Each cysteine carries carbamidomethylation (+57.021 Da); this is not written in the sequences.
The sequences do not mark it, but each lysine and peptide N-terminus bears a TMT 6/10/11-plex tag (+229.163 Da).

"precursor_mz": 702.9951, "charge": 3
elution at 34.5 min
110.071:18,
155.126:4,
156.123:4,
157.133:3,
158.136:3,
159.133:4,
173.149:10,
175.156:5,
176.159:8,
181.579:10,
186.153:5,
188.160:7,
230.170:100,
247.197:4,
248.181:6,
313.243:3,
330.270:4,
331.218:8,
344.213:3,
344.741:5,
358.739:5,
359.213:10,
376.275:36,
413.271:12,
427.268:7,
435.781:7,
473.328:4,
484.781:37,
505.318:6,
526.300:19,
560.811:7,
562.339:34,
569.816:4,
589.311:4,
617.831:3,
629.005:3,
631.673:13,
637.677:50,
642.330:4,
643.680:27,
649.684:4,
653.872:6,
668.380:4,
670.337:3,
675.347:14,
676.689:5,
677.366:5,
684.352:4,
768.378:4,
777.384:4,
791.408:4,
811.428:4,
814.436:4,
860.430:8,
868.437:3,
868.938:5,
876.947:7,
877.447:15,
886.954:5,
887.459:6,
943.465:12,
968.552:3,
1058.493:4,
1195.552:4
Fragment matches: [(376.275, "y1 +K"), (505.318, "y2 +E"), (562.339, "y3 +G"), (677.366, "y4 +D"), (791.408, "y5 +N"), (359.213, "b1 +E"), (358.739, "b2++ +K"), (427.268, "b3++ +H"), (968.552, "b4 +D"), (484.781, "b4++"), (860.430, "y6-H3PO4"), (526.300, "b5-H3PO4++"), (331.218, "a1"), (670.337, "prec-H3PO4+++"), (110.071, "immonium H"), (230.170, "intact tag")]
Best hit: EKHDT(ph)S(ph)NDGEK (0.99)
Formula: C73[13C]12H140N19[15N]3O35P2
Calculated monoisotopic mass: 2105.9640 Da
Error: -0.3 ppm
Share of listed intensity explained: 47%
Bonds covered: 9 of 10
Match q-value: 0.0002
Source protein: WD repeat-containing protein, putative (PF3D7_1228800, Q8I5D0)
Residues: 1591-1601
Organism: Plasmodium falciparum
Observed mass: 2105.963 Da
Order not fixed by the main ion series: T5-S6

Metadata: Species of origin: Plasmodium falciparum 3D7. Conditions of this sample: strain: 3D7 DiCre PP7-HA:loxP; material: schizonts (saponin-lysed parasite pellet); medium: RPMI 1640 with Albumax II in human erythrocytes; extract: SMOAC phosphopeptide enrichment, basic reversed-phase fractionation; tmt channels: vehicle (DMSO) vs rapamycin-induced PP7 disruption, 5 each; fraction: fraction 4. Cleavage enzyme: trypsin. The peptide ions were fragmented by HCD; the mass spectrometer was Orbitrap Eclipse.